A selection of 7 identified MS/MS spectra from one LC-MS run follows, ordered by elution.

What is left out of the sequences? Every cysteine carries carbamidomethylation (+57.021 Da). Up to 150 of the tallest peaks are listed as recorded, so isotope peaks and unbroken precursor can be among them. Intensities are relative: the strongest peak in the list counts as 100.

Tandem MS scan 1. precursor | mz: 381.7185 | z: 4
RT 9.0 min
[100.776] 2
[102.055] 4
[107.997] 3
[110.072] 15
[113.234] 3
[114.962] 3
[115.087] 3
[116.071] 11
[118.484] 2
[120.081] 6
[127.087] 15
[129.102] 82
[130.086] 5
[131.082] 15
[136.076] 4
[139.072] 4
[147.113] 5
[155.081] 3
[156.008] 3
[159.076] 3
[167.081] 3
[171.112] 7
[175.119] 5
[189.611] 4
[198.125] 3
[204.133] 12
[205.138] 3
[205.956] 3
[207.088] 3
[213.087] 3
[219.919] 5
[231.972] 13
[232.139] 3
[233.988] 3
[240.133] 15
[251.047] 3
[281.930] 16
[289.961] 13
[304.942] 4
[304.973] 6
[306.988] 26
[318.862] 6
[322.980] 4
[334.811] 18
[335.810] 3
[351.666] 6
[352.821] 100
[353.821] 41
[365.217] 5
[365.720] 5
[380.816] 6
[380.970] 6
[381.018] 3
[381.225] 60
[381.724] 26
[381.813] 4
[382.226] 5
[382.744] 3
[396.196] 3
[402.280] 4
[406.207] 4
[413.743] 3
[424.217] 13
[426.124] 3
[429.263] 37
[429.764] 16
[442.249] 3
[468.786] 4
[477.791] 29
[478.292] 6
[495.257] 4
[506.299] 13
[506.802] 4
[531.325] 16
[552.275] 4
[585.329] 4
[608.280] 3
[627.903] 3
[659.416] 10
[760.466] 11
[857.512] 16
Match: EKPSAGPPTKEVRK
Match probability: 99%
Error: -1.2 ppm
Order not fixed by the main ion series: E1-P3, S4-A5, V12-R13
Labelled peaks:
- 147.113: y1
- 402.280: y3
- 531.325: y4
- 659.416: y5
- 760.466: y6
- 857.512: y7
- 429.263: y7++
- 477.791: y8++
- 318.862: y8+++
- 506.299: y9++
- 585.329: y11++
- 129.102: y1-H2O
- 130.086: y1-NH3
- 468.786: y8-H2O++
- 240.133: b2-H2O
- 424.217: b4-H2O
- 495.257: b5-H2O
- 552.275: b6-H2O
- 102.055: a1
- 429.764: y7++ isotope
- 478.292: y8++ isotope
- 506.802: y9++ isotope

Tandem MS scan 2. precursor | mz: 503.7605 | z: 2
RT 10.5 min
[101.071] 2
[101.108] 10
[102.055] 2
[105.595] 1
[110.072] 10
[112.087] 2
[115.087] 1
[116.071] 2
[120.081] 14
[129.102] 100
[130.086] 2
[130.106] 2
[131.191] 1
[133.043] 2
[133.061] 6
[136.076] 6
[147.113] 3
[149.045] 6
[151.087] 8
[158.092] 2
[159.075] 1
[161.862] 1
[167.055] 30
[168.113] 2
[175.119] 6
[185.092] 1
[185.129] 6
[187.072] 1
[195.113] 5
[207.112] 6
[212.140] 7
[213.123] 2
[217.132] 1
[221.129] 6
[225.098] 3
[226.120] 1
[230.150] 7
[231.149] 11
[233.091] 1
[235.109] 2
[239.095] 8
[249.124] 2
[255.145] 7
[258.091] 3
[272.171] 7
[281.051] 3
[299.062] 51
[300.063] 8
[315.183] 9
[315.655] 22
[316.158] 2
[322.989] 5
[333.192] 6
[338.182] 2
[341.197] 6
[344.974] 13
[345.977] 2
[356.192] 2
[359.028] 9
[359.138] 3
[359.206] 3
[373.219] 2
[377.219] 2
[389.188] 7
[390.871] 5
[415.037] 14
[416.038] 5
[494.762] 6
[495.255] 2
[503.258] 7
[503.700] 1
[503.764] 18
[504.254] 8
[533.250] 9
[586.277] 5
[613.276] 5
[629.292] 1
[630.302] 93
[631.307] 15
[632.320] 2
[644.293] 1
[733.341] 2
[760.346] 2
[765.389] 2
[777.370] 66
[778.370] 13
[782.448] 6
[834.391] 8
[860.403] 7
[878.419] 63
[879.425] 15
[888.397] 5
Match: KTFPCTPR
Match probability: 99%
Error: -0.1 ppm
Order not fixed by the main ion series: none
Labelled peaks:
- 175.119: y1
- 272.171: y2
- 373.219: y3
- 533.250: y4
- 630.302: y5
- 315.655: y5++
- 777.370: y6
- 389.188: y6++
- 878.419: y7
- 230.150: b2
- 377.219: b3
- 158.092: y1-NH3
- 255.145: y2-NH3
- 356.192: y3-NH3
- 613.276: y5-NH3
- 760.346: y6-NH3
- 860.403: y7-H2O
- 212.140: b2-H2O
- 213.123: b2-NH3
- 359.206: b3-H2O
- 101.108: a1
- 503.764: parent++
- 221.129: int(TF-CO)
- 249.124: int(TF)
- 258.091: int(PC)
- 359.138: int(PCT)
- 112.087: imm(R-NH3)
- 120.081: imm(F)
- 133.043: imm(C(cam))
- 316.158: y5++ isotope
- 631.307: y5 isotope
- 778.370: y6 isotope
- 879.425: y7 isotope

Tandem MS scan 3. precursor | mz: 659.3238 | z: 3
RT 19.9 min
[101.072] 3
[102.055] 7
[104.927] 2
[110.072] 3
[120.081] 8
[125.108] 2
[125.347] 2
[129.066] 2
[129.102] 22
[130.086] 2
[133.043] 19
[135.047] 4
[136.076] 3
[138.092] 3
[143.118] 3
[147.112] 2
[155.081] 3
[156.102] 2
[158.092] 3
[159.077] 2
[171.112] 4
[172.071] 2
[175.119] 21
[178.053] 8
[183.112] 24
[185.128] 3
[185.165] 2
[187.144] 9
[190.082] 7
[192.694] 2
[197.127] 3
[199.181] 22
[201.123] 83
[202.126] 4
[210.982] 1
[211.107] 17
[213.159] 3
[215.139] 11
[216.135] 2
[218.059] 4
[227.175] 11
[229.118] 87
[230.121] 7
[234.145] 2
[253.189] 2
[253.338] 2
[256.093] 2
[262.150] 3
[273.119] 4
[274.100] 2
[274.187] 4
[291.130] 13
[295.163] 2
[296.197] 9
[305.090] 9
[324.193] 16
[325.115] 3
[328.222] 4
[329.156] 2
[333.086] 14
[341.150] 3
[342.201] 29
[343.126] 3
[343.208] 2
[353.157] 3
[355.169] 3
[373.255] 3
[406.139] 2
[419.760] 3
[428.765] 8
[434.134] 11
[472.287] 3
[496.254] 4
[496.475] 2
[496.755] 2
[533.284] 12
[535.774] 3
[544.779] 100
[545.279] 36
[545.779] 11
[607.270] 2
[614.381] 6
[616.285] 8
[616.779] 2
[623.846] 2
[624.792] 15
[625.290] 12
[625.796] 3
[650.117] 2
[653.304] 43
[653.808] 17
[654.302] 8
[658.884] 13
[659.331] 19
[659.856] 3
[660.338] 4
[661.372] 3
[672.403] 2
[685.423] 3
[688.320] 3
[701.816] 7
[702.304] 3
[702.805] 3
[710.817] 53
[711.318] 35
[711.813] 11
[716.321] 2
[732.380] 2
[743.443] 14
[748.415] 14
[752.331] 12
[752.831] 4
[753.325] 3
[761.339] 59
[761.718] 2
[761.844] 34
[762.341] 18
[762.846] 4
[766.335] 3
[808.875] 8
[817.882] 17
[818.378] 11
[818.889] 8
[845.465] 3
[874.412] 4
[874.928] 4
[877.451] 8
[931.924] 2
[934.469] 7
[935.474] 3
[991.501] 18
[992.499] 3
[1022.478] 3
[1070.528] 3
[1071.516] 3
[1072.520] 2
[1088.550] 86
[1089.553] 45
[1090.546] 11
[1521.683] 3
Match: EVILTN[Deamidated]GCPGGESKCVVR
Match probability: 99%
Error: -0.4 ppm
Order not fixed by the main ion series: E1-V2
Labelled peaks:
- 175.119: y1
- 274.187: y2
- 373.255: y3
- 533.284: y4
- 661.372: y5
- 748.415: y6
- 877.451: y7
- 934.469: y8
- 991.501: y9
- 496.254: y9++
- 1088.550: y10
- 544.779: y10++
- 624.792: y11++
- 653.304: y12++
- 710.817: y13++
- 1521.683: y14
- 761.339: y14++
- 817.882: y15++
- 874.412: y16++
- 229.118: b2
- 342.201: b3
- 158.092: y1-NH3
- 1070.528: y10-H2O
- 1071.516: y10-NH3
- 535.774: y10-H2O++
- 616.285: y11-NH3++
- 701.816: y13-H2O++
- 702.304: y13-NH3++
- 752.331: y14-H2O++
- 808.875: y15-H2O++
- 211.107: b2-H2O
- 324.193: b3-H2O
- 102.055: a1
- 201.123: a2
- 155.081: int(PG)
- 185.165: int(VI-CO)
- 187.144: int(LT-CO)
- 197.127: int(LT-H2O)
- 199.181: int(IL-CO)
- 213.159: int(VI)
- 215.139: int(LT)
- 216.135: int(SK)
- 218.059: int(GC)
- 227.175: int(IL)
- 256.093: int(TN[Deamidated]G-H2O)
- 274.100: int(TN[Deamidated]G)
- 328.222: int(ILT)
- 333.086: int(N[Deamidated]GC)
- 434.134: int(TN[Deamidated]GC)
- 133.043: imm(C(cam))
- 202.126: a2 isotope
- 230.121: b2 isotope
- 343.208: b3 isotope
- 496.755: y9++ isotope
- 545.279: y10++ isotope
- 545.779: y10++ 2nd isotope
- 625.290: y11++ isotope
- 625.796: y11++ 2nd isotope
- 653.808: y12++ isotope
- 702.805: y13-NH3++ isotope
- 711.318: y13++ isotope
- 752.831: y14-H2O++ isotope
- 761.844: y14++ isotope
- 762.341: y14++ 2nd isotope
- 762.846: y14++ 3rd isotope
- 818.378: y15++ isotope
- 935.474: y8 isotope
- 992.499: y9 isotope
- 1072.520: y10-NH3 isotope
- 1089.553: y10 isotope

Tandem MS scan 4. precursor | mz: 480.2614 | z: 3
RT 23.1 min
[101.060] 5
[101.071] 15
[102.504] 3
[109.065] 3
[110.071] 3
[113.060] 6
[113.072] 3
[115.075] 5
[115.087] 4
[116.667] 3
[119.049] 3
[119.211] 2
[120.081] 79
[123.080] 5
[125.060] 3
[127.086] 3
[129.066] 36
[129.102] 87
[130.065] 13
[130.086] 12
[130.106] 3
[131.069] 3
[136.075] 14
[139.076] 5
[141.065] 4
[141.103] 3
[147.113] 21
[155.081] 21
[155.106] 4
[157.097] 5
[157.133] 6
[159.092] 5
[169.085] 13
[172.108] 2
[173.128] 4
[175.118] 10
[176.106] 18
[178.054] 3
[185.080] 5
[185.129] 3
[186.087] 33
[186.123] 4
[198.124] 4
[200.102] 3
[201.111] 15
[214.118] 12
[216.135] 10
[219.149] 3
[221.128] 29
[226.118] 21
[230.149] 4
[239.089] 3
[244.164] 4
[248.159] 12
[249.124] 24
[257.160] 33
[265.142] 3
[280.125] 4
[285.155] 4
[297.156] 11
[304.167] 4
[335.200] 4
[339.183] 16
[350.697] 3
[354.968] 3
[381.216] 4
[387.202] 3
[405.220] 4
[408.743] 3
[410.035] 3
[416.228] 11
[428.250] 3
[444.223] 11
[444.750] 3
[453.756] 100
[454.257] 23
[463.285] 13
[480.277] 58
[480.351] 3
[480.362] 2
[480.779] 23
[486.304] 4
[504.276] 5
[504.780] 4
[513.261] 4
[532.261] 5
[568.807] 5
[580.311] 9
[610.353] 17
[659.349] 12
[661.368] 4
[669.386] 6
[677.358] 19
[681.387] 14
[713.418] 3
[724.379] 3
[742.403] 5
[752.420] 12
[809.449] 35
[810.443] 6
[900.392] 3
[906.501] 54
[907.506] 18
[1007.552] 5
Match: AGGVFTPGAAFSKTK
Match probability: 99%
Error: +0.5 ppm
Order not fixed by the main ion series: A1-G2, S12-K13
Labelled peaks:
- 147.113: y1
- 248.159: y2
- 463.285: y4
- 610.353: y5
- 681.387: y6
- 752.420: y7
- 809.449: y8
- 906.501: y9
- 453.756: y9++
- 1007.552: y10
- 504.276: y10++
- 129.066: b2
- 186.087: b3
- 285.155: b4
- 129.102: y1-H2O
- 130.086: y1-NH3
- 230.149: y2-H2O
- 444.750: y9-H2O++
- 568.807: y11-H2O++
- 101.071: a2
- 257.160: a4
- 127.086: int(PG-CO)
- 155.081: int(PG)
- 157.097: int(GV)
- 198.124: int(SK-H2O)
- 200.102: int(GAA)
- 214.118: int(GGV)
- 216.135: int(SK)
- 221.128: int(FT-CO)
- 226.118: int(PGA)
- 249.124: int(FT)
- 297.156: int(PGAA)
- 304.167: int(GVF)
- 444.223: int(PGAAF)
- 120.081: imm(F)
- 130.106: y1-H2O isotope
- 454.257: y9++ isotope
- 504.780: y10++ isotope
- 907.506: y9 isotope

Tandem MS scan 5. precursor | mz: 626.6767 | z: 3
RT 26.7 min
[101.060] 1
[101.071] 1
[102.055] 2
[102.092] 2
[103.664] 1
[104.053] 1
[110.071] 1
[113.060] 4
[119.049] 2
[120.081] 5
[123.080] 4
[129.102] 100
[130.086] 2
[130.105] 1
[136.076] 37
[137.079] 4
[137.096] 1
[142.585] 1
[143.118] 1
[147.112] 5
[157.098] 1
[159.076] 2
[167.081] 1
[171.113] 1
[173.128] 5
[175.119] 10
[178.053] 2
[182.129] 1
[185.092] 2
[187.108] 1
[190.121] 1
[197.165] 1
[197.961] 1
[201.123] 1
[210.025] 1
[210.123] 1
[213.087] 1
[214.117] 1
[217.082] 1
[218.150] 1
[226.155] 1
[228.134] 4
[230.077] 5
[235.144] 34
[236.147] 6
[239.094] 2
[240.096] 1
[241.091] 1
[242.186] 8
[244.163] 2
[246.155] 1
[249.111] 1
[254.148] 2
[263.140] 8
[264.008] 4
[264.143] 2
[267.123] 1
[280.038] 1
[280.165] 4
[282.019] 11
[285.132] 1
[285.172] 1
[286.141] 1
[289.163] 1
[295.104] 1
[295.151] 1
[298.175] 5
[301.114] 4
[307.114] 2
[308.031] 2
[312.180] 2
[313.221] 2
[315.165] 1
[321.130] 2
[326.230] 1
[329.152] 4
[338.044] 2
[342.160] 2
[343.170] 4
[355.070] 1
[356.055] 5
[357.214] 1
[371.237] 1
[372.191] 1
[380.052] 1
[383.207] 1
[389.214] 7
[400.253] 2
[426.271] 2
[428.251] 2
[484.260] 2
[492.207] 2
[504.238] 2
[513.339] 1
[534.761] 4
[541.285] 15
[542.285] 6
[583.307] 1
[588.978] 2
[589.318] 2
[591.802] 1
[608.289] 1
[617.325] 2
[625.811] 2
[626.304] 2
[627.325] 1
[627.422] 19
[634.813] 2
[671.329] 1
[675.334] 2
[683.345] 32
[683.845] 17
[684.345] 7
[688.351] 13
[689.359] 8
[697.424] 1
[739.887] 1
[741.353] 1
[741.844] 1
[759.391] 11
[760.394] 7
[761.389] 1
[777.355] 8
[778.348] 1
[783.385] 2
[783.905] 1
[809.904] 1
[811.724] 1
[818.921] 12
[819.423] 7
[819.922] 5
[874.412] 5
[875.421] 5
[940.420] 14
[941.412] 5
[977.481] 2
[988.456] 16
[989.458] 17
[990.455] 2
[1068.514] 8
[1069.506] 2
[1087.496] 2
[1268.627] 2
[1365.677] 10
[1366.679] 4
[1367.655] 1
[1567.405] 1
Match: IKASIPSIKYCLDNGAK
Match probability: 99%
Error: +0.1 ppm
Order not fixed by the main ion series: N14-G15
Labelled peaks:
- 147.112: y1
- 218.150: y2
- 389.214: y4
- 504.238: y5
- 617.325: y6
- 777.355: y7
- 940.420: y8
- 1068.514: y9
- 534.761: y9++
- 1268.627: y11
- 634.813: y11++
- 1365.677: y12
- 683.345: y12++
- 739.887: y13++
- 818.921: y15++
- 588.978: y16+++
- 242.186: b2
- 313.221: b3
- 400.253: b4
- 513.339: b5
- 697.424: b7
- 129.102: y1-H2O
- 130.086: y1-NH3
- 201.123: y2-NH3
- 372.191: y4-NH3
- 280.165: int(SIP-H2O)
- 298.175: int(SIP)
- 426.271: int(PSIK)
- 136.076: imm(Y)
- 130.105: y1-H2O isotope
- 137.079: imm(Y) isotope
- 589.318: y16+++ isotope
- 683.845: y12++ isotope
- 684.345: y12++ 2nd isotope
- 819.423: y15++ isotope
- 819.922: y15++ 2nd isotope
- 1366.679: y12 isotope

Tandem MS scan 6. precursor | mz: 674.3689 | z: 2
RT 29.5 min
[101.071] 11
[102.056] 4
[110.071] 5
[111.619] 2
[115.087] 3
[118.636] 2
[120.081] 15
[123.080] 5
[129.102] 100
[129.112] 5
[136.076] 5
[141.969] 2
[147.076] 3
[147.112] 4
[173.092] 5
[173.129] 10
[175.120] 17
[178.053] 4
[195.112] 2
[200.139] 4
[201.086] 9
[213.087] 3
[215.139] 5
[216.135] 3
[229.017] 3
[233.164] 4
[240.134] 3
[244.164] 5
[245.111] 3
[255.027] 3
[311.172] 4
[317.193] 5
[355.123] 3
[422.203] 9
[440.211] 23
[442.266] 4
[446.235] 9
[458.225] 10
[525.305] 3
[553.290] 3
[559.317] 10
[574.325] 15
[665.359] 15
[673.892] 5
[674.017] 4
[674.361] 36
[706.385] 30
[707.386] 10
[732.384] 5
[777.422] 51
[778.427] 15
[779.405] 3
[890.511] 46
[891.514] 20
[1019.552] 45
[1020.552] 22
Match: EAKELAFLEAAR
Match probability: 99%
Error: +2.8 ppm
Order not fixed by the main ion series: E1-A2
Labelled peaks:
- 175.120: y1
- 317.193: y3
- 446.235: y4
- 559.317: y5
- 706.385: y6
- 777.422: y7
- 890.511: y8
- 1019.552: y9
- 574.325: y10++
- 201.086: b2
- 458.225: b4
- 311.172: b3-H2O
- 440.211: b4-H2O
- 553.290: b5-H2O
- 102.056: a1
- 173.092: a2
- 665.359: parent-H2O++
- 200.139: int(AK)
- 442.266: int(AKEL)
- 120.081: imm(F)
- 707.386: y6 isotope
- 778.427: y7 isotope
- 891.514: y8 isotope
- 1020.552: y9 isotope

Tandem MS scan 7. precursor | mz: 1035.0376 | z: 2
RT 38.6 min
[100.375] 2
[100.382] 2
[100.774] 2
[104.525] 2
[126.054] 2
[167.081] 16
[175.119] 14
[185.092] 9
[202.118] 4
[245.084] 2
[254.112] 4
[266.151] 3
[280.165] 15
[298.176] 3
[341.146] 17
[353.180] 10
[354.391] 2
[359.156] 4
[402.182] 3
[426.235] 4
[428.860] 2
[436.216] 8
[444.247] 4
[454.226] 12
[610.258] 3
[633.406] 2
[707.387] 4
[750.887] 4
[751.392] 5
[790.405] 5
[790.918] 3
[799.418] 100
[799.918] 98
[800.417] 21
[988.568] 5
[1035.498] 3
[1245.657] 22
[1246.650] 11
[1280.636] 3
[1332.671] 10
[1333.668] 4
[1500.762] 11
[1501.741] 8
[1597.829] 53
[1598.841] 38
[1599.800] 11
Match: SSPSLPPASPCPALAFWKR
Match probability: 90%
Error: +2.0 ppm
Order not fixed by the main ion series: S1-S4, P7-A8, P10-C11, P12-L14, A15-K18
Labelled peaks:
- 175.119: y1
- 707.387: y5
- 988.568: y8
- 1245.657: y10
- 1332.671: y11
- 1500.762: y13
- 750.887: y13++
- 1597.829: y14
- 799.418: y14++
- 359.156: b4
- 790.405: y14-H2O++
- 790.918: y14-NH3++
- 254.112: b3-H2O
- 341.146: b4-H2O
- 454.226: b5-H2O
- 167.081: int(SP-H2O)
- 185.092: int(SP)
- 266.151: int(PPA)
- 280.165: int(PSL-H2O)
- 298.176: int(PSL)
- 353.180: int(PPAS)
- 751.392: y13++ isotope
- 799.918: y14++ isotope
- 800.417: y14++ 2nd isotope
- 1246.650: y10 isotope
- 1333.668: y11 isotope
- 1598.841: y14 isotope

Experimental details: organism=Homo sapiens. The sample: material: ejaculated spermatozoa. The digestion used trypsin. MS2 fragmentation method: HCD.